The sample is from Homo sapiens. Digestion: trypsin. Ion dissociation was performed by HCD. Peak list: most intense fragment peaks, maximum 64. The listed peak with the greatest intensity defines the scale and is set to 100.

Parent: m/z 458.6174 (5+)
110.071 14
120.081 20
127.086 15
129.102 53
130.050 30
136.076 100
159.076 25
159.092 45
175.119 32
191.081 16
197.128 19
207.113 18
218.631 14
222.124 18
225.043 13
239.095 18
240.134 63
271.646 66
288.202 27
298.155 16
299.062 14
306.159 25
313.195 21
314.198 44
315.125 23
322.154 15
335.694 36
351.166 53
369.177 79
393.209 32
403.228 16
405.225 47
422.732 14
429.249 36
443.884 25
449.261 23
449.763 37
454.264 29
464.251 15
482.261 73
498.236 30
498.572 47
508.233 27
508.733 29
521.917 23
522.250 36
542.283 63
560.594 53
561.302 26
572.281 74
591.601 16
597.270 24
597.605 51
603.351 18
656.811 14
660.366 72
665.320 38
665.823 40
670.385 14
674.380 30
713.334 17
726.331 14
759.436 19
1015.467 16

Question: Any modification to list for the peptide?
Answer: Yes, the following: cyclisation to pyroglutamate on the N-terminus.

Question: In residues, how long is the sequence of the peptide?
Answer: 18 residues.

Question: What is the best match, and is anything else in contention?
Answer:
  [Gln->pyro-Glu]-QKELEDAYWKDDDKHVMR [0.99]

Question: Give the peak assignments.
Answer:
175.119: y1
306.159: y2
405.225: y3
542.283: y4
271.646: y4++
670.385: y5
335.694: y5++
393.209: y6++
1015.467: y8
508.233: y8++
572.281: y9++
665.320: y10++
443.884: y10+++
498.236: y11+++
521.917: y12+++
240.134: b2
369.177: b3
482.261: b4
726.331: b6
656.811: y10-NH3++
222.124: b2-H2O
351.166: b3-H2O
464.251: b4-H2O
454.264: a4
110.071: imm(H)
136.076: imm(Y)
159.092: imm(W)
498.572: y11+++ isotope
508.733: y8++ isotope
522.250: y12+++ isotope
665.823: y10++ isotope